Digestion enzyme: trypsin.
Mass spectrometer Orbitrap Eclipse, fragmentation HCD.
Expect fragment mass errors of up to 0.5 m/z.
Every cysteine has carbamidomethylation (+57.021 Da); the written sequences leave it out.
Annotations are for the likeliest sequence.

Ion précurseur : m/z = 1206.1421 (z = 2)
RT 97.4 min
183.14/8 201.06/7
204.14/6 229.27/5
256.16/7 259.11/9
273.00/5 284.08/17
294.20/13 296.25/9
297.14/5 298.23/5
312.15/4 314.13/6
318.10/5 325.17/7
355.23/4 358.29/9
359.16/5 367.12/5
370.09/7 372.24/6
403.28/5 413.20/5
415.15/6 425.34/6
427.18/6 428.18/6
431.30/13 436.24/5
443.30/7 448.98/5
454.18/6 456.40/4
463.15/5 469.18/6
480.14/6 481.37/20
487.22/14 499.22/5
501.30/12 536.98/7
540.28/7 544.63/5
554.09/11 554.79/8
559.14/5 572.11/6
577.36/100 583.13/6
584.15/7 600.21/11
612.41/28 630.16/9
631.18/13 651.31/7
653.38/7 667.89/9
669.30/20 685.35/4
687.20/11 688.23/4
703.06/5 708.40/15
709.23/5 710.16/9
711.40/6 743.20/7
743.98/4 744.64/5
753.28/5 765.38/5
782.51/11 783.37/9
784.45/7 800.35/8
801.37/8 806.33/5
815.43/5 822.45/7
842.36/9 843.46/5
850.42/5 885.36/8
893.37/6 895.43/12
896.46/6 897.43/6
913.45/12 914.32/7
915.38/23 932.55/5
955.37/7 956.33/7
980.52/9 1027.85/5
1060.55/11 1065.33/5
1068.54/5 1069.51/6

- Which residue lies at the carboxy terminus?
  Lysine (K).

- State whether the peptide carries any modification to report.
  No reportable modification.

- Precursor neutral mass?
  Subtract 1.00728 from the m/z and multiply the result by 2: 2410.270 Da.

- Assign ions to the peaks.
  a2 201.06 | y2 204.14 | y4-H2O 413.20 | y4 431.30 | b4-H2O 469.18 | b4 487.22 | b5 600.21 | b6-H2O 669.30 | b6 687.20 | b6 iso1 688.23 | b7-H2O 782.51 | b7 800.35 | b8-H2O 895.43 | b8 913.45 | b8 iso1 914.32 | y8-NH3 915.38 | y8 932.55

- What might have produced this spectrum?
  EVEEISLLLPQVEECVLNLGK (confidence 0.99)

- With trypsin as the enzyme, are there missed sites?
  Zero.

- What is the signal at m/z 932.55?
  That's y8 at m/z 932.55, in other words the last 8 residues (ECVLNLGK), charge 1+.

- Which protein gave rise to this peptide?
  Nucleolar protein 56 (Nop56, Q9D6Z1), residues 21 to 41.

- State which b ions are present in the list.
  b4, b5, b6, b7 and b8.